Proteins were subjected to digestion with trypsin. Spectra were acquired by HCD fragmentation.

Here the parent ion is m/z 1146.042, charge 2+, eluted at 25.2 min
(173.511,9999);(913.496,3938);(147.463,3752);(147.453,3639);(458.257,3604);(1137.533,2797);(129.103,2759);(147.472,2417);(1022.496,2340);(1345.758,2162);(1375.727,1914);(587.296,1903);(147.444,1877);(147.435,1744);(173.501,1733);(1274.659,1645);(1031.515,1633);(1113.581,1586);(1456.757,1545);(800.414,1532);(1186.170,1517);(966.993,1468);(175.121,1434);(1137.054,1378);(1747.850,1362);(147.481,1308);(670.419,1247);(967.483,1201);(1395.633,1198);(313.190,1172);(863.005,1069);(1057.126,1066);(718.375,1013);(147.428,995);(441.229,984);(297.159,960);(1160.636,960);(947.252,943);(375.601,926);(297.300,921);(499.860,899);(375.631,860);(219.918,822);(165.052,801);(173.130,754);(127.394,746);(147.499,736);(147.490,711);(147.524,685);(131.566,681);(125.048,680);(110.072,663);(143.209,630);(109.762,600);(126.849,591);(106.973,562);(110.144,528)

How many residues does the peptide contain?
Length: 19 residues.

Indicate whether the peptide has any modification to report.
None.

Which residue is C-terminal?
It is arginine (R).

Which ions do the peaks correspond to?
{"175.121": "y1", "441.229": "y3-NH3", "458.257": "y3", "587.296": "y4", "800.414": "y6", "913.496": "y7", "966.993": "y16++", "1022.496": "y17-NH3++", "1137.054": "precursor-H2O++", "1137.533": "precursor-NH3++", "1274.659": "y10", "1375.727": "y11", "1747.850": "y14"}

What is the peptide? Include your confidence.
DDQGKDQETDFVLNVEPWR
Est. probability: 0.99
Not ruled out: none close

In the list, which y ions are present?
y1, y3, y4, y6, y7, y10, y11, y14 and y16.

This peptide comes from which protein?
3-isopropylmalate dehydratase (LEU1, P07264), residues 595 to 613.

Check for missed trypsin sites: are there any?
After K5; 1 in total.